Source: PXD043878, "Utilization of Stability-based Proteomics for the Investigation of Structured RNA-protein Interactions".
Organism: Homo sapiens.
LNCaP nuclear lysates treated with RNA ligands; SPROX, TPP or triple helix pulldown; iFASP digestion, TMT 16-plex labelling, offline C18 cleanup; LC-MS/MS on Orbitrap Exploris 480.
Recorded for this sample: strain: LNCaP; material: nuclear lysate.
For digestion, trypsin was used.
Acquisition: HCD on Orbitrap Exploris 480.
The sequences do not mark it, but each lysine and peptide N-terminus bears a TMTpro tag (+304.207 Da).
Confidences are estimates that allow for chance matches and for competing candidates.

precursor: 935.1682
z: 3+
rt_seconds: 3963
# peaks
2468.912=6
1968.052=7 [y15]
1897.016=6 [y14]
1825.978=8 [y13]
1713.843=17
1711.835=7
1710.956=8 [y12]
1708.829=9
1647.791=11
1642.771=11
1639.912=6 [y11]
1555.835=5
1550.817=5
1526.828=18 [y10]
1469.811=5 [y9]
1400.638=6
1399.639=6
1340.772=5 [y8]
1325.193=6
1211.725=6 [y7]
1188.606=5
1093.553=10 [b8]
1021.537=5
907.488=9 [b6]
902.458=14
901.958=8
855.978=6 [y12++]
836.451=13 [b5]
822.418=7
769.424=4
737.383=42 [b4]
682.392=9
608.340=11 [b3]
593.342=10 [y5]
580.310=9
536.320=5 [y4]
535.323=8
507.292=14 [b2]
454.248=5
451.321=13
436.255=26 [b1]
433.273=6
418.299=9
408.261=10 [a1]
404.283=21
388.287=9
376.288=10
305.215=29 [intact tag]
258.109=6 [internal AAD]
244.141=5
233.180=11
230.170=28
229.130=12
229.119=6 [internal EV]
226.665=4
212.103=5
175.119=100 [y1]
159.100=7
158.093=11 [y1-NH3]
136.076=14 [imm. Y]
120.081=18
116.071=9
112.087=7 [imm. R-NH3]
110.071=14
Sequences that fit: {"MATEVAADALGEEWKGYVVR": "near certain"}
Modifications: only the fixed ones; Molecular formula: C113[13C]14H201N27[15N]4O37S; Error: -1.6 ppm; Intensity explained: 53%; Taxon: Homo sapiens; Precursor neutral mass: 2802.483 Da; Residues whose order the peaks leave open: W14-K15, Y17-V19